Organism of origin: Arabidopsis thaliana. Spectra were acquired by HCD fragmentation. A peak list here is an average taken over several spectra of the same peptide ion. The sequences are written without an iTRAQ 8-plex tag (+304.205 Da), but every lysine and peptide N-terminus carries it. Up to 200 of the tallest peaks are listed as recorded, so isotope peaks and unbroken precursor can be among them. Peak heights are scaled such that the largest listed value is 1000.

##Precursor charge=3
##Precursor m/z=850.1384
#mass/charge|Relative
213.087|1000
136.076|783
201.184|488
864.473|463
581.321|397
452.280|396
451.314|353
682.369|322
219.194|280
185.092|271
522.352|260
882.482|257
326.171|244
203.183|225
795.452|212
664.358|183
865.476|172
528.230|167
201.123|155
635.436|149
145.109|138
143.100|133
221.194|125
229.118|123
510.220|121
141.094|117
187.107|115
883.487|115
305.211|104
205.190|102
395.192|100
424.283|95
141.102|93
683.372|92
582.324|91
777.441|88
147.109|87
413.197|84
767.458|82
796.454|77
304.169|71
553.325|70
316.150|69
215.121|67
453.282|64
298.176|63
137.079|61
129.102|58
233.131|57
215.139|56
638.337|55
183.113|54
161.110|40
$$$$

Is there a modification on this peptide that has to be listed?
No reportable modification.

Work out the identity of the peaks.
int(PD) 213.087, immonium Y 136.076, b5-H2O 864.473, b2 581.321, b1 452.280, y1 451.314, b3 682.369, int(PD-CO) 185.092, y2 522.352, b5 882.482, int(LPD) 326.171, b4 795.452, b3-H2O 664.358, b5-H2O isotope 865.476, int(PDLSD) 528.230, int(LS) 201.123, y3 635.436, int(DL) 229.118, b5 isotope 883.487, whole tag 305.211, a1 424.283, b3 isotope 683.372, b2 isotope 582.324, b4-H2O 777.441, int(PDLS) 413.197, a4 767.458, b4 isotope 796.454, a2 553.325, int(DLS) 316.150, b1 isotope 453.282, immonium Y isotope 137.079, int(TL) 215.139, int(LS-H2O) 183.113

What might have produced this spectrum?
FETLSYLPDLSDVELAK [0.99]

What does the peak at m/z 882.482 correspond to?
That's b5 at m/z 882.482, in other words the first 5 residues (FETLS), charge 1+.

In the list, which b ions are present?
b1, b2, b3, b4 and b5.